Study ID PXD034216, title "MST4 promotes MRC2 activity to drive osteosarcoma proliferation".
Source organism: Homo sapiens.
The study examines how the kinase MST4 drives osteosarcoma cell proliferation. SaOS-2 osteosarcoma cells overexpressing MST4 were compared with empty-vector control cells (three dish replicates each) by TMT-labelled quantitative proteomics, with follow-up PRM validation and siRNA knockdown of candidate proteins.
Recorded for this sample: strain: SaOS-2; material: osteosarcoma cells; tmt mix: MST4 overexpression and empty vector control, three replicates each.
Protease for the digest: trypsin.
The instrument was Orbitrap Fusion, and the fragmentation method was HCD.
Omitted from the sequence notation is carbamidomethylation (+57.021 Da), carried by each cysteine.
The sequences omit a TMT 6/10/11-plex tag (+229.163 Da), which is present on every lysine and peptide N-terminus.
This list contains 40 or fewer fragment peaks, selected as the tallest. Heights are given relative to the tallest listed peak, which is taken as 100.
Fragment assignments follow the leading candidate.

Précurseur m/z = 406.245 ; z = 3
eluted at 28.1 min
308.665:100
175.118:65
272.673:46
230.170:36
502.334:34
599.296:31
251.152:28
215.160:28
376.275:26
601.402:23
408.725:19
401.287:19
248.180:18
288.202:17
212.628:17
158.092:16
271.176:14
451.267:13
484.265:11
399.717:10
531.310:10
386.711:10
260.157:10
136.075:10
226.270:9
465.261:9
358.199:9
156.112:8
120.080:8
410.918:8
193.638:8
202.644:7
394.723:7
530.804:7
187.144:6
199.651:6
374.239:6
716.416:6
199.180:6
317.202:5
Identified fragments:
158.092,y1-NH3+
175.118,y1+
193.638,b1++
230.170,whole tag
251.152,b2++
271.176,y2-NH3+
288.202,y2+
308.665,b3++
358.199,b4++
399.717,b5-H2O++
401.287,y3+
408.725,b5++
465.261,b6++
484.265,b2-NH3+
502.334,y4+
599.296,b3-NH3+
601.402,y5+
Proposed peptides:
#1 RDDVTLLR	99%
Explained intensity: 62%; Backbone bonds with an ion: 7 of 7; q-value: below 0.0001; Species: Homo sapiens; Precursor neutral mass: 1215.713 Da